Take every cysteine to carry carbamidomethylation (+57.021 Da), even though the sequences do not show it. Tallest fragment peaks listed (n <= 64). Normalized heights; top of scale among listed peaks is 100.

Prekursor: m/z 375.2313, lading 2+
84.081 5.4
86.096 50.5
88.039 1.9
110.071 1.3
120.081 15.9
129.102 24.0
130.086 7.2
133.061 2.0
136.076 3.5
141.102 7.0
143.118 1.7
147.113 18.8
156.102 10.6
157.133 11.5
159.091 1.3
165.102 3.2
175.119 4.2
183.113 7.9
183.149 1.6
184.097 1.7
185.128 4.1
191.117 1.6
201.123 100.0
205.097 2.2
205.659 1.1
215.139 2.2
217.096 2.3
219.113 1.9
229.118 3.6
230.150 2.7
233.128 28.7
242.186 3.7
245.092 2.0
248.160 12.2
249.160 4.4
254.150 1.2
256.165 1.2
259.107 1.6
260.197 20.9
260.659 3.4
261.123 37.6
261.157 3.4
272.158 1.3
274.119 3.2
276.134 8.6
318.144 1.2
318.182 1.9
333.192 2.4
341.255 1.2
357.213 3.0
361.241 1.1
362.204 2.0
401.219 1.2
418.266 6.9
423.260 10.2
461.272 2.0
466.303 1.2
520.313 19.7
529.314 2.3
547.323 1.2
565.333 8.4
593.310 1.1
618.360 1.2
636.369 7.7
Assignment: LAFGLTK (prob. 0.99)
Calculated mass: 748.4483 Da | Explained intensity: 59% | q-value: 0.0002 | From protein: Transcription initiation factor TFIID subunit 14 (TAF14, P35189) | Position in protein: 182-188 | Precursor neutral mass: 748.448 Da | Stretches of unproven order: none
Marked peaks:
* 84.081 = Imm-K-NH3
* 86.096 = Imm-L/I
* 120.081 = Imm-F
* 129.102 = y1-H2O
* 130.086 = y1-NH3
* 147.113 = y1
* 157.133 = a2
* 185.128 = b2
* 191.117 = int AF-CO
* 201.123 = y4-NH3²⁺
* 205.097 = int FG
* 215.139 = int LT
* 219.113 = int AF
* 230.150 = y2-H2O
* 248.160 = y2
* 254.150 = int GLT-H2O
* 272.158 = int GLT
* 276.134 = int AFG
* 318.182 = int FGL
* 361.241 = y3
* 418.266 = y4
* 547.323 = y5-H2O
* 565.333 = y5
* 618.360 = y6-H2O
* 636.369 = y6

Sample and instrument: The origin of the sample is Saccharomyces cerevisiae. Sample details: method: Orbitrap Fusion Lumos, C-terminal FLAG tag dataset. Proteins were subjected to digestion with trypsin.